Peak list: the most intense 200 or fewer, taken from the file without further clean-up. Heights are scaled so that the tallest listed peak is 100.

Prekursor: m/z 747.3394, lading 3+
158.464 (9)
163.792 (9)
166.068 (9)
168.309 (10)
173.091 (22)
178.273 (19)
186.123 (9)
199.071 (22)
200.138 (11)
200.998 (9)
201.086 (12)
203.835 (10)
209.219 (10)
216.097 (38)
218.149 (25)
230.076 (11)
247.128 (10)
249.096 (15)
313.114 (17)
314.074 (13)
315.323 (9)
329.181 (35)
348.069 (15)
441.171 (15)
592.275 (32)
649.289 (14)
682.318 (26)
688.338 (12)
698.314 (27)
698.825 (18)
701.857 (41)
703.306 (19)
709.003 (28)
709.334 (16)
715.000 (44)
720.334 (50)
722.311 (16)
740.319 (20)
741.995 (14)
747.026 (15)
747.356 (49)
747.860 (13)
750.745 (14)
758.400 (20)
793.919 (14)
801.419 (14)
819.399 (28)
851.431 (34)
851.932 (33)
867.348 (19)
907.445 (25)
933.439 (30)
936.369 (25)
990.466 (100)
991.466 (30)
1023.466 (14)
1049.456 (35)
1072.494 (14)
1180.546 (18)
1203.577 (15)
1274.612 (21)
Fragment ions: 218.15 y2 +AK, 592.28 y5 +QMD, 720.33 y6 +Q, 819.40 y7 +V, 933.44 y8 +N, 990.47 y9 +G, 1203.58 y11 +NV, 1274.61 y12 +A, 701.86 y13^2+ +K, 758.40 y14^2+ +I, 793.92 y15^2+ +A, 851.43 y16^2+ +D, 230.08 b3 +GGD, 200.14 y2-18, 703.31 y6-17, 313.11 b4-98, 441.17 b5-98, 740.32 b8-98, 851.93 y16^2+ 13C, 991.47 y9 13C
Plausible peptides:
* GGDT(+79.97)QDAIKANVGNVQQMDAK - confident, 99%
PTMs: phosphorylation on T4
Chemical formula: C87H147N28O37PS
Theoretical neutral mass: 2238.9940 Da
Mass error: +1.0 ppm
Share of listed intensity explained: 43%
Neutral mass: 2238.996 Da
Residues whose order the peaks leave open: G1-D3, T4-Q5, N11-V12, Q17-D19, A20-K21

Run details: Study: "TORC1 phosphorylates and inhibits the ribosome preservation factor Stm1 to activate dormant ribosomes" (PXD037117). The study covers Saccharomyces cerevisiae and Homo sapiens. Sample details: extract: phosphopeptides (Fe(III)-IMAC enrichment). Instrument used: Orbitrap Fusion Lumos.